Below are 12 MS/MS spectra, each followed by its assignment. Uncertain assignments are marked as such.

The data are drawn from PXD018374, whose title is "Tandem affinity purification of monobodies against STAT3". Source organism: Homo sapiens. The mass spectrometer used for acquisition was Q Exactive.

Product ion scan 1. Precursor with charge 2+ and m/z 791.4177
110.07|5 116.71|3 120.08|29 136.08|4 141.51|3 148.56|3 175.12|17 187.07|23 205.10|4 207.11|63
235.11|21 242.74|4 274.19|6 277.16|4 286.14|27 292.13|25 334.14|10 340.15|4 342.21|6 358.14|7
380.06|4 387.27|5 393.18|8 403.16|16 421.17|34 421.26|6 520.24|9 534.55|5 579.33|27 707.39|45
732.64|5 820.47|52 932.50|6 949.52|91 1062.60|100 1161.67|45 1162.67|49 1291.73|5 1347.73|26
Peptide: unknown

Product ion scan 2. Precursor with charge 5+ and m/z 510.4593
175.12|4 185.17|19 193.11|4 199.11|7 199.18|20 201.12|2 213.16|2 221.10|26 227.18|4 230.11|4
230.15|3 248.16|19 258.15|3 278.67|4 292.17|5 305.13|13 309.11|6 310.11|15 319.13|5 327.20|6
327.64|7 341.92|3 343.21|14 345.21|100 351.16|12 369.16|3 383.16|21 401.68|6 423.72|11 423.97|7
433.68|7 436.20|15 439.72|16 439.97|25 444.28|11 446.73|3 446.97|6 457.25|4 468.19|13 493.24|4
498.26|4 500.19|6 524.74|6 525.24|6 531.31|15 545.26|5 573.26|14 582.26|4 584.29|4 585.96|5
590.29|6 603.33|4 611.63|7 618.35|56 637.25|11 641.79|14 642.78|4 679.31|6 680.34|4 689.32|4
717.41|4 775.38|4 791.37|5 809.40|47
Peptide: none found

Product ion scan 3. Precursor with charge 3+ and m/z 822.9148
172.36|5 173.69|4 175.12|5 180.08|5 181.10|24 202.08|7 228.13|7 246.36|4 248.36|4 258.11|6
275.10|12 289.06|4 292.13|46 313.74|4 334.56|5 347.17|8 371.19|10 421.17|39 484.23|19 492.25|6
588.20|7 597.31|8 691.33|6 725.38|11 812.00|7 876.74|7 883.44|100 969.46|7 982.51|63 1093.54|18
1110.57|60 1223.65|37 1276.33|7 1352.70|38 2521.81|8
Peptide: none found

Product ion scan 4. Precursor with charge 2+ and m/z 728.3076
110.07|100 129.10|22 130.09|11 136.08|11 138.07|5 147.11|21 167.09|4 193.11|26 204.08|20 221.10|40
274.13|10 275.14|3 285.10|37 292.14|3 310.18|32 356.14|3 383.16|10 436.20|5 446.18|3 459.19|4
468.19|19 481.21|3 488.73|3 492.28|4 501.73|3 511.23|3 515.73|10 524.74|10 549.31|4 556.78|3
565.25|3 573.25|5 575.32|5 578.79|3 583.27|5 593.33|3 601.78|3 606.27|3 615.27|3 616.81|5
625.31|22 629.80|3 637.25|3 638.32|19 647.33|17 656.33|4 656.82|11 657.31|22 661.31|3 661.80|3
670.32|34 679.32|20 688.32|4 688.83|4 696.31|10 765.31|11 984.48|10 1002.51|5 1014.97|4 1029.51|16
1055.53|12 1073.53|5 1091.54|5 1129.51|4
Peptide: HM(+15.99)ASGHQTS(+79.97)LYK
Confidence: moderate
Runners-up: HM(+15.99)ASGHQT(+79.97)SLYK (very weak)
Interpreted peaks under the best match: 110.07 -> immonium H | 129.10 -> y1-H2O | 130.09 -> y1-NH3 | 136.08 -> immonium Y | 147.11 -> y1 | 221.10 -> b2-CH4SO | 285.10 -> b2 | 292.14 -> b3-CH4SO | 310.18 -> y2 | 356.14 -> b3 | 383.16 -> b7++ | 436.20 -> b5-CH4SO | 468.19 -> b9-H3PO4++ | 492.28 -> y4-H3PO4 | 524.74 -> b10-H3PO4++ | 573.25 -> b6-CH4SO | 593.33 -> y5-H3PO4 | 606.27 -> b11-H3PO4++ | 637.25 -> b6 | 679.32 -> precursor-H3PO4++ | 696.31 -> precursor-CH4SO++ | 765.31 -> b7 | 1002.51 -> y9-H3PO4 | 1073.53 -> y10-H3PO4

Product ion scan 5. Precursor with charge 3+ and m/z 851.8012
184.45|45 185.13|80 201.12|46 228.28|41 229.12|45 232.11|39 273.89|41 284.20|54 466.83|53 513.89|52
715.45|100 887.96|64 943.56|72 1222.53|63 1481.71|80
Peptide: not identified

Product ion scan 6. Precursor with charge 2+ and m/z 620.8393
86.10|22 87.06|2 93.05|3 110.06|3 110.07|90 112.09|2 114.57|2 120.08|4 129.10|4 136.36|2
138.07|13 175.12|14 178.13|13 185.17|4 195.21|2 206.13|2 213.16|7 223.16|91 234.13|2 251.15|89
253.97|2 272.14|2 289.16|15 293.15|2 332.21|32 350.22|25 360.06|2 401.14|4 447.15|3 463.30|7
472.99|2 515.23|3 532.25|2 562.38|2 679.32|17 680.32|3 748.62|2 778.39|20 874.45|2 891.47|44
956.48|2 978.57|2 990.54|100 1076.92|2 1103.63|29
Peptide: no peptide assigned

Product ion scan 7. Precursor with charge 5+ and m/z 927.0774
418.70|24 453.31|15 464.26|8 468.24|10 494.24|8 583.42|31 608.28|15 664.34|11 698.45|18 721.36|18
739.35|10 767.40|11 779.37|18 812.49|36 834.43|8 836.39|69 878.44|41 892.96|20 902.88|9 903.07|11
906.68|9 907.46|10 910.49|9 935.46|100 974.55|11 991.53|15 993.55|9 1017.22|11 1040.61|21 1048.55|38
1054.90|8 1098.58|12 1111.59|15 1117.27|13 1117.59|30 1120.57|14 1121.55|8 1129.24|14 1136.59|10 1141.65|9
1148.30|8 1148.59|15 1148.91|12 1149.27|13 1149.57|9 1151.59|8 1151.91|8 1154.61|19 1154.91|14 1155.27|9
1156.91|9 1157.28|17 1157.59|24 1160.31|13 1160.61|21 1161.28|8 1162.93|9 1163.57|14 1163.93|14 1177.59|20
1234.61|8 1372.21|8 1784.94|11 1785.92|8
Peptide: none found

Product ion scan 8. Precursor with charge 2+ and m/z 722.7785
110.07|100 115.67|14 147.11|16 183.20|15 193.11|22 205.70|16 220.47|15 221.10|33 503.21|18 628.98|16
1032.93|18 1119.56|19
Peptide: unidentified

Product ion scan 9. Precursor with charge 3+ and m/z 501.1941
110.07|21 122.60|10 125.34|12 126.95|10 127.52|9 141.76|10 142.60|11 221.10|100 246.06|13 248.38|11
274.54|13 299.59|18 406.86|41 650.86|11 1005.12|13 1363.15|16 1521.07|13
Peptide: none found

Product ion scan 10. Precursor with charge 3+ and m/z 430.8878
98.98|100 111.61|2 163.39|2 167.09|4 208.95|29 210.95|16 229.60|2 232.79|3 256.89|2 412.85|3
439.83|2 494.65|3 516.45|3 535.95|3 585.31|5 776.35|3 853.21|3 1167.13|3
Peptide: no peptide assigned

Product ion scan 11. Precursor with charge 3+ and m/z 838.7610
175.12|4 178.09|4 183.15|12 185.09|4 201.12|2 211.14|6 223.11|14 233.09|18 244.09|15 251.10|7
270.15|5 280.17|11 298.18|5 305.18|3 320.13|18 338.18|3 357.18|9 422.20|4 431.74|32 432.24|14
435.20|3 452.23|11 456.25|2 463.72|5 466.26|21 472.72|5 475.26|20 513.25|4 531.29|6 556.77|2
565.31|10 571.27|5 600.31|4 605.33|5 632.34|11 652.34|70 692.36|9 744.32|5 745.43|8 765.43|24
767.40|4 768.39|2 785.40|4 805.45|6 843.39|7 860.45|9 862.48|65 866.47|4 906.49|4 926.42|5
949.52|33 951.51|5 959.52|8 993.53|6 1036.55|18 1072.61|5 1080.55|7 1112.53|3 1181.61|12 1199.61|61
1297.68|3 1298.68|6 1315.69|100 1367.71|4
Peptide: unidentified

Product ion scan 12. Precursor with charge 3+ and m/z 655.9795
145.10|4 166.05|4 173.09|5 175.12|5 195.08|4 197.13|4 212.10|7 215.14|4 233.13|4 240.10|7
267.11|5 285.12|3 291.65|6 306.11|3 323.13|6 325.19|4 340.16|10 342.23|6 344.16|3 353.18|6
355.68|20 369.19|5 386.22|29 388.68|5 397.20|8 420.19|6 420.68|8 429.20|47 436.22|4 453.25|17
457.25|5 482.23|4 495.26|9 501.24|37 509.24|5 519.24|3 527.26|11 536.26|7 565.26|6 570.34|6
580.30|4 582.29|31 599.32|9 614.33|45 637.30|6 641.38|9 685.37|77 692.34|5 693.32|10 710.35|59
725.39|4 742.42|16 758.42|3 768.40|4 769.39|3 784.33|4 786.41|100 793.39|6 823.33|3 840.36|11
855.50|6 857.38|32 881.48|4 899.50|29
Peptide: no peptide assigned